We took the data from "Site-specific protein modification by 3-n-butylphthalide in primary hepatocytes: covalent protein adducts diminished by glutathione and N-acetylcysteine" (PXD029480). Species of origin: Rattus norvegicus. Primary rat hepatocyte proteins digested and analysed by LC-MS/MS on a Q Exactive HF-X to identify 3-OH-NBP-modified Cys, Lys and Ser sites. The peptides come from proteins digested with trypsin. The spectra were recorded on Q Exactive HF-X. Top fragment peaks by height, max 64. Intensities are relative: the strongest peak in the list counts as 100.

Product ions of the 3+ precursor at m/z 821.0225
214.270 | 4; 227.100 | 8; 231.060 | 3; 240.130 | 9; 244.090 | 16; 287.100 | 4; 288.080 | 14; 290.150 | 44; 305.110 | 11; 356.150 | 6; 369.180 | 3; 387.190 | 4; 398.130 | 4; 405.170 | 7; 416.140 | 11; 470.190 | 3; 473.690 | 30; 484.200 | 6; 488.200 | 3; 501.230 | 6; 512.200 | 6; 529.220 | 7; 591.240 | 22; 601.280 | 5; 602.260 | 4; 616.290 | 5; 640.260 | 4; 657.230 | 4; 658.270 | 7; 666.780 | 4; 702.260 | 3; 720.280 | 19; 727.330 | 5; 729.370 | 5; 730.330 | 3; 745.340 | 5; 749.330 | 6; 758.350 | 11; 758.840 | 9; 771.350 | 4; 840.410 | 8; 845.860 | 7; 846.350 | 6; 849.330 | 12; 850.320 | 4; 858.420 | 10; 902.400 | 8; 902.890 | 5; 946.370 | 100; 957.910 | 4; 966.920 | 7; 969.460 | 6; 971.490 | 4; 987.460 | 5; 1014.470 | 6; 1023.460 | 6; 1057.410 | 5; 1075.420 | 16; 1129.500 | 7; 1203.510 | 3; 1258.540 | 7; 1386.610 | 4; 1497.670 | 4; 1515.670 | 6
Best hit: GDDQLELKDDEKEPEEGEDDR
Probability: 99%
Precursor mass error: +1.8 ppm; Matched intensity: 72%; Bond coverage: 15 of 20; Measured neutral mass: 2460.046 Da
Assigned peaks: {"internal DD": 231.06, "b3": 288.08, "y2": 290.15, "internal EKE": 387.19, "b4-H2O": 398.13, "y3": 405.17, "b4": 416.14, "y8^2+": 473.69, "internal KDDE": 488.20, "a5": 501.23, "b5-NH3": 512.20, "b5": 529.22, "y5": 591.24, "y10^2+": 602.26, "b6-H2O": 640.26, "b6": 658.27, "y11^2+": 666.78, "y6-H2O": 702.26, "y6": 720.28, "b13-H2O^2+": 749.33, "b13^2+": 758.35, "b7": 771.35, "y14^2+": 845.86, "y7": 849.33, "y15^2+": 902.40, "y8": 946.37, "y16-H2O^2+": 957.91, "y16^2+": 966.92, "b9": 1014.47, "y17^2+": 1023.46, "y9-H2O": 1057.41, "y9": 1075.42, "b10": 1129.50, "y10": 1203.51, "b11": 1258.54, "b13-H2O": 1497.67, "b13": 1515.67}